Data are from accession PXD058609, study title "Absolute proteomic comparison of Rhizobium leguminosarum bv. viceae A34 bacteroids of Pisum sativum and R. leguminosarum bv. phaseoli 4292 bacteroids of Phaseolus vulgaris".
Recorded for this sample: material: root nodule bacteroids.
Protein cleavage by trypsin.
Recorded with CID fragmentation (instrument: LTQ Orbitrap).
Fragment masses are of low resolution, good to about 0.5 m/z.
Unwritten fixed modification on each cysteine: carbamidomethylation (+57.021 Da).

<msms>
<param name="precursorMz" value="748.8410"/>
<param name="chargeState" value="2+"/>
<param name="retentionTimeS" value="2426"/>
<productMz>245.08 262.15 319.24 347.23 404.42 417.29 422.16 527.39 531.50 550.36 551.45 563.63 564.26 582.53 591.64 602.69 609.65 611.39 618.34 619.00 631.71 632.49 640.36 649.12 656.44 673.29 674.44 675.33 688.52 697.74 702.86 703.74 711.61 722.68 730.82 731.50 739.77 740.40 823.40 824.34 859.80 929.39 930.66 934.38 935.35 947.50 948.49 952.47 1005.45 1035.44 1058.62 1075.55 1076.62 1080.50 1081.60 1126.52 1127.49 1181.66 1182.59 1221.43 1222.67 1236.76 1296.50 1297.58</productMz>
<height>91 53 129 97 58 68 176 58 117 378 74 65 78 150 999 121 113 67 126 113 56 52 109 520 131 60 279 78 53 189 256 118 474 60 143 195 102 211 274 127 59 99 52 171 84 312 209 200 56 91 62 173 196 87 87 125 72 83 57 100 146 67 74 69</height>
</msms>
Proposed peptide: SIDTKEGTDKCWG
How sure: firm
Close rivals: -
Calculated monoisotopic mass: 1495.6613 Da | Matched intensity: 60% | Bonds covered: 10 of 12 | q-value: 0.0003 | Residues the ladder does not order: S1-I2, T8-D9
Labelled peaks: 262.15 y2+, 417.29 b4+, 422.16 y3+, 527.39 b5-H2O+, 550.36 y4+, 551.45 y4+ isotope, 582.53 y10-H2O++, 591.64 y10++, 618.34 b11++, 649.12 y11++, 656.44 b6-H2O+, 674.44 b6+, 675.33 b6+ isotope, 711.61 b12++, 731.50 b7+, 739.77 precursor-H2O++, 823.40 y7+, 824.34 y7+ isotope, 947.50 b9+, 948.49 b9+ isotope, 952.47 y8+, 1058.62 b10-NH3+, 1075.55 b10+, 1080.50 y9+, 1181.66 y10+, 1182.59 y10+ isotope, 1296.50 y11+, 1297.58 y11+ isotope